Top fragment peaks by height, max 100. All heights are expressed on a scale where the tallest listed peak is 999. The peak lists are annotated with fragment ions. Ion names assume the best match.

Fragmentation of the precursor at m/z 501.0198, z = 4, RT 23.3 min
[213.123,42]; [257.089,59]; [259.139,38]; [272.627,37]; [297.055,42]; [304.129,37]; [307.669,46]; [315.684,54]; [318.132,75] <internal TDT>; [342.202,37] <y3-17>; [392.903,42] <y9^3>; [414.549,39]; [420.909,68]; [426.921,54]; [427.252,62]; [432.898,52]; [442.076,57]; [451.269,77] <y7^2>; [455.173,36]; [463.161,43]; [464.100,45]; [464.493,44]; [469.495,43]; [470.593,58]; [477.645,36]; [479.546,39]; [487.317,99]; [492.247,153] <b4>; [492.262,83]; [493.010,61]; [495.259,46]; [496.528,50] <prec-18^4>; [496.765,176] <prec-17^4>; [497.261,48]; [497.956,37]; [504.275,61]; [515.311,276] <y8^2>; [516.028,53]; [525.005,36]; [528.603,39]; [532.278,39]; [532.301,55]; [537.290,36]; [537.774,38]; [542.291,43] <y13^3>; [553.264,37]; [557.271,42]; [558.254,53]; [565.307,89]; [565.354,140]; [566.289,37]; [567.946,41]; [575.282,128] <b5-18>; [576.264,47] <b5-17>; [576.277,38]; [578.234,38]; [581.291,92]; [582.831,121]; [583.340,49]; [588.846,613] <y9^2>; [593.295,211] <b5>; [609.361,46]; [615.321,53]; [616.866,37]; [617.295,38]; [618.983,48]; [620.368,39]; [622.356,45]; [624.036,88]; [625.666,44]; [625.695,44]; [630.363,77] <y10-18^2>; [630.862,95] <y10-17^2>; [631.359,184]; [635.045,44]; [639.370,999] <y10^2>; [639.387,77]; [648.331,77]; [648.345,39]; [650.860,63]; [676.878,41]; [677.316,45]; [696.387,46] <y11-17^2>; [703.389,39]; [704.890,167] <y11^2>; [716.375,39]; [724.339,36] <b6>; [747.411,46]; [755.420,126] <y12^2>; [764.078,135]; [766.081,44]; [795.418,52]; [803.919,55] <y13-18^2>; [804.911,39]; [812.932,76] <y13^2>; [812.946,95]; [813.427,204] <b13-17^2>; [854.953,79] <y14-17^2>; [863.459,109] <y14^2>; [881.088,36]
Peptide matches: {"KFTDTMTFKERTRNLL": 0.99}
Mods: none; Chemical formula: C88H145N25O26S; Calculated mass: 2000.0513 Da; Precursor error: -0.6 ppm; Intensity explained: 49%; Source protein: UDP-glucuronosyltransferase 1A7 (Ugt1a7, Q6ZQM8); Protein positions: 197-212; Protein's organism: Mus musculus; Neutral mass: 2000.050 Da; Residues whose order the peaks leave open: K1-F2, E10-L16

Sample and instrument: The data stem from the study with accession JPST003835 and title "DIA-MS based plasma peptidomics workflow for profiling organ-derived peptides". In terms of species, the sample is from Mus musculus. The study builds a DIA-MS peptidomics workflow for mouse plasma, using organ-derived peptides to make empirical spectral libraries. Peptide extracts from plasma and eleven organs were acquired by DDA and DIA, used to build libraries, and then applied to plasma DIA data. The sample: material: kidney; extract: endogenous peptide extract. No protease was added before measurement. The mass spectrometer used for acquisition was timsTOF HT.